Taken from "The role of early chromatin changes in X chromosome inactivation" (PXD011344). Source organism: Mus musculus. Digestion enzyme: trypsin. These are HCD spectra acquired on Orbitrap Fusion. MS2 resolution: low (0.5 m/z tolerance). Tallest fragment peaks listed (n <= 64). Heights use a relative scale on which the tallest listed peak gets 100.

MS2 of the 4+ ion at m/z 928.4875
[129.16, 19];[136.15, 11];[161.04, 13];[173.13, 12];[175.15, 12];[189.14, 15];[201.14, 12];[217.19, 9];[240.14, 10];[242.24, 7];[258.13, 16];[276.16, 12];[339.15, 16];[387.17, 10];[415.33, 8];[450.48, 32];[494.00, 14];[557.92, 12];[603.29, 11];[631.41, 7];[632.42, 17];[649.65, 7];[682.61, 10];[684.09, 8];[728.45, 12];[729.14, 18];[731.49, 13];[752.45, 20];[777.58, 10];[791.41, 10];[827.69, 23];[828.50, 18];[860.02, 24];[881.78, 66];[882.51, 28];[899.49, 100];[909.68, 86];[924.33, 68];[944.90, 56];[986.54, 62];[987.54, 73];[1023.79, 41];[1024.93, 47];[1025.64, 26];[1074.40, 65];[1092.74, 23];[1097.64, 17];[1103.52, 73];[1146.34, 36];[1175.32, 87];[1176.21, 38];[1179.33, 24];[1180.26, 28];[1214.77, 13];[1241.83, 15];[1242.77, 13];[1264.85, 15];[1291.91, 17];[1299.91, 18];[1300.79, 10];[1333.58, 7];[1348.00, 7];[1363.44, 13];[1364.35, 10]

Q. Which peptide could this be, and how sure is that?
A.
1. STSESFIQHIVSLVHHVKEQYFKSPAVTLNER	confident

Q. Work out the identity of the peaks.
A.
ion	m/z
imm(Y)	136.15
a2	161.04
y1	175.15
b2	189.14
b3-H2O	258.13
b3	276.16
b4-H2O	387.17
y8++	450.48
y9++	494.00
y10++	557.92
y5	632.42
y18+++	728.45
y6	731.49
b7	752.45
y8-NH3	882.51
y8	899.49
precursor-H2O++++	924.33
y24+++	944.90
y9	986.54
y25+++	987.54
y17++	1023.79
y26+++	1024.93
y27+++	1074.40
y10-NH3	1097.64
y29+++	1146.34
y30+++	1175.32
y21++	1241.83
y23++	1348.00
b23++	1363.44

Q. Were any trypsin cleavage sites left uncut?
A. The chain stayed uncut after K18 and K23, which makes 2.

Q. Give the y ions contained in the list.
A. y1, y5, y6, y8, y9, y10, y17, y18, y21, y23, y24, y25, y26, y27, y29 and y30.

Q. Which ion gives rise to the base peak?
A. The peak at m/z 899.49 comes from y8, that is, the last 8 residues (PAVTLNER), charge 1+.